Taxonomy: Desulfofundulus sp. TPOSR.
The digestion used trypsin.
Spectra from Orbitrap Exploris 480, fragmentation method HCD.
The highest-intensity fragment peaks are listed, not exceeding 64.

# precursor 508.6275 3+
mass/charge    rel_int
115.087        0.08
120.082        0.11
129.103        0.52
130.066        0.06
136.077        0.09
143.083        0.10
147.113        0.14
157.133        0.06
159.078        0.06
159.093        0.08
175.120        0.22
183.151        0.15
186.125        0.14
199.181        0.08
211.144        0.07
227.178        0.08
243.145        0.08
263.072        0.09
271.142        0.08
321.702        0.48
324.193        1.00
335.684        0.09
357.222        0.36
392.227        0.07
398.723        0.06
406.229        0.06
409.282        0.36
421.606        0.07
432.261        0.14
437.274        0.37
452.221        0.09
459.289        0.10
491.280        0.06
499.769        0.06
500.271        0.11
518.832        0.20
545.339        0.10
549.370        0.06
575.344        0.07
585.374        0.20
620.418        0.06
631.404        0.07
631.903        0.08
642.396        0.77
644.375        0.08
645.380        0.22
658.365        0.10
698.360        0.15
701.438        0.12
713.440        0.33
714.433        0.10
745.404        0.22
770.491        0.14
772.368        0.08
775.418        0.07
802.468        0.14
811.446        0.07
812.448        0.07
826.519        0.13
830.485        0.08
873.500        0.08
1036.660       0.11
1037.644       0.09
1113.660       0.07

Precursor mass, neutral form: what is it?
By the relation M = (m/z − 1.00728) × 3, M is 1522.861 Da.

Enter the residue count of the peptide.
13 residues long.

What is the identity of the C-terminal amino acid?
R = arginine.

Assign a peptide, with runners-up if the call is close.
M[Oxidation]DPKPILAPIKER
How sure: firm, 99%

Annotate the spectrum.
y1 = 175.12, y3 = 432.26, y4 = 545.34, y5 = 642.40, y5(2+) = 321.70, y6 = 713.44, y6(2+) = 357.22, y7 = 826.52, y9 = 1036.66, y9(2+) = 518.83, y11(2+) = 631.40, b2 = 263.07, b6 = 698.36, b7 = 811.45, b7(2+) = 406.23, int PKPILA = 620.42, y11(2+) M+1 = 631.90